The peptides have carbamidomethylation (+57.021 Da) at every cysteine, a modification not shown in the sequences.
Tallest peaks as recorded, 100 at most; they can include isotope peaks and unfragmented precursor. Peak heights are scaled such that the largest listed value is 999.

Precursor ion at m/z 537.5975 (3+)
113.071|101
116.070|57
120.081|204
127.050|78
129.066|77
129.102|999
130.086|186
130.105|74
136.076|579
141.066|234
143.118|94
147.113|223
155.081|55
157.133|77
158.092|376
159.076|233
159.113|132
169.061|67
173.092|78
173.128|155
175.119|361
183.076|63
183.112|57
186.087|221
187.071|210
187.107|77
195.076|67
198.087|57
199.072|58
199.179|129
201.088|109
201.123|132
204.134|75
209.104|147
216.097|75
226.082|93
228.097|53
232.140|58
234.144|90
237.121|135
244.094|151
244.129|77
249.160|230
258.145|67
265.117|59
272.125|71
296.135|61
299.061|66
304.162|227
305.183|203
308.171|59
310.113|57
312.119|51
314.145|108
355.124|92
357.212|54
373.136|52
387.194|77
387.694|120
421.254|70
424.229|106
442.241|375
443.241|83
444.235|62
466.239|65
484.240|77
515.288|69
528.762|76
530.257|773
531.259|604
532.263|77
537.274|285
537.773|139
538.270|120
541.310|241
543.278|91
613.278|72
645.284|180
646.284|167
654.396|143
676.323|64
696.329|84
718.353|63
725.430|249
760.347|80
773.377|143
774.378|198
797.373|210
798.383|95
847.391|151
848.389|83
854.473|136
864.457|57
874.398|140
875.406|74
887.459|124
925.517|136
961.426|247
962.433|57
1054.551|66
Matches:
1) NAQNEEAEALVHASK (99%)
Modifications: none | Calculated mass: 1609.7696 Da | Matched intensity: 32% | Backbone bonds with an ion: 12 of 14 | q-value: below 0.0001 | From protein: ABC transporter (PHATRDRAFT_44398, B7FTY8) | Protein positions: 265-279 | Organism: Phaeodactylum tricornutum | Order not fixed by the main ion series: N1-A2, N4-E5
Annotated peaks: y1-H2O (129.102) | y1-NH3 (130.086) | y1-H2O isotope (130.105) | y1 (147.113) | a2 (158.092) | b2-NH3 (169.061) | b2 (186.087) | y2 (234.144) | internal-AEA (272.125) | b3-H2O (296.135) | y3 (305.183) | internal-VHA (308.171) | b3 (314.145) | internal-NEE-H2O (355.124) | internal-NEE (373.136) | internal-ALVH (421.254) | y4-H2O (424.229) | y4 (442.241) | y4 isotope (443.241) | y5 (541.310) | b12-NH3++ (645.284) | y6 (654.396) | y7 (725.430) | y8 (854.473) | y9 (925.517) | y10 (1054.551)

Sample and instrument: The sample is from Phaeodactylum tricornutum. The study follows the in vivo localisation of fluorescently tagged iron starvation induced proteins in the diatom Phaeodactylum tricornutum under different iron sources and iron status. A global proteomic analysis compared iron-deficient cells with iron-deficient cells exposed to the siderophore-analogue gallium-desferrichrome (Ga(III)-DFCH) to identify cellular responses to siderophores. Conditions of this sample: material: cells. Digestion protease: trypsin. What were the spectra measured on? Q Exactive Plus.